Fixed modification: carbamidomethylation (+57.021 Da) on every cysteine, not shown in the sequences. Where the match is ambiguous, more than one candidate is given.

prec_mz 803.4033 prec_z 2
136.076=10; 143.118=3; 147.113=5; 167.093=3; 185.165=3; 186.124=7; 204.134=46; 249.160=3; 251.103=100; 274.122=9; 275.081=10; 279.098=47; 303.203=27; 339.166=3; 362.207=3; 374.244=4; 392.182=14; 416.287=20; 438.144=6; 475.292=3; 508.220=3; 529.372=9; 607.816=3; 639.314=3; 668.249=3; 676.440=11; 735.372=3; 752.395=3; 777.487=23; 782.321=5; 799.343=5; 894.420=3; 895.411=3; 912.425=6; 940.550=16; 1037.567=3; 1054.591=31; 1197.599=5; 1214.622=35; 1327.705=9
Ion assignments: immonium Y (136.076), y1 (147.113), y2-H2O (186.124), y2 (204.134), a2 (251.103), internal-LC (274.122), internal-CN (275.081), b2 (279.098), y3 (303.203), internal-TFL (362.207), internal-FLL (374.244), b3 (392.182), y4 (416.287), internal-CNY (438.144), internal-TFLL (475.292), y5 (529.372), y10^2 (607.816), y6 (676.440), y7 (777.487), y8 (940.550), y9-NH3 (1037.567), y9 (1054.591), y10-NH3 (1197.599), y10 (1214.622), y11 (1327.705)
Top hit: DYLCNYTFLLVGK
Match probability: 99%
Modified residues: only the fixed ones
Elemental formula: C75H112N16O21S
Precursor mass error: +0.7 ppm
Matched intensity: 89%
Measured neutral mass: 1604.792 Da

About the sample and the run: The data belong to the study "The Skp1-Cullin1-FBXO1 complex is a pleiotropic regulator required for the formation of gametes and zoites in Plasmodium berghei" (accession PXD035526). Sample origin: Plasmodium berghei anka. Sample conditions: strain: ANKA; extract: anti-HA co-immunoprecipitation.